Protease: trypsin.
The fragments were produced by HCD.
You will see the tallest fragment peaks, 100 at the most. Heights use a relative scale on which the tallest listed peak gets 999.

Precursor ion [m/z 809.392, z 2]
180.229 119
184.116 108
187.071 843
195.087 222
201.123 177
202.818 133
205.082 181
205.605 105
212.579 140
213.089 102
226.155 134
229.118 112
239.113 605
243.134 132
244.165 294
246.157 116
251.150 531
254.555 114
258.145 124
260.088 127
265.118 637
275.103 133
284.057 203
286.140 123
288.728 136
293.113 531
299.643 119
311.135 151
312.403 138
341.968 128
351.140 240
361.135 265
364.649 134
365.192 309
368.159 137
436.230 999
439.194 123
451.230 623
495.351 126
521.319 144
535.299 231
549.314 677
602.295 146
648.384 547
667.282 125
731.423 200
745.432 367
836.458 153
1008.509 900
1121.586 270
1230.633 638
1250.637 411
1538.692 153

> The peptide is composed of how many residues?
It has 15 residues.

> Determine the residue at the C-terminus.
Glycine [G].

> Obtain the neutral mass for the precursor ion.
1616.769 Da, i.e. (m/z − 1.00728) × 2.

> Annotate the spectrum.
205.08: y2 +EG; 251.15: b2 +IH; 365.19: b3 +N; 436.23: b4 +A; 549.31: b5 +I; 648.38: b6 +V; 836.46: b8 +TS; 1008.51: b10 +GD; 1121.59: b11 +L; 1250.64: b12 +E; 187.07: y2-H2O; 731.42: b7-H2O; 521.32: a5; 201.12: VT internal; 229.12: DL internal; 243.13: LE internal; 260.09: SGD internal; 265.12: EY-CO internal; 275.10: EY-H2O internal; 286.14: GDL internal; 293.11: EY internal; 361.14: TSGD internal

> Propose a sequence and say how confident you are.
  IHNAIVTSGDLEYEG (99%)

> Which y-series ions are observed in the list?
y2.

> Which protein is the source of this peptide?
Aspartate 1-decarboxylase (panD, Q8KFS0), residues 10 to 24.

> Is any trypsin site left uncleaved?
None.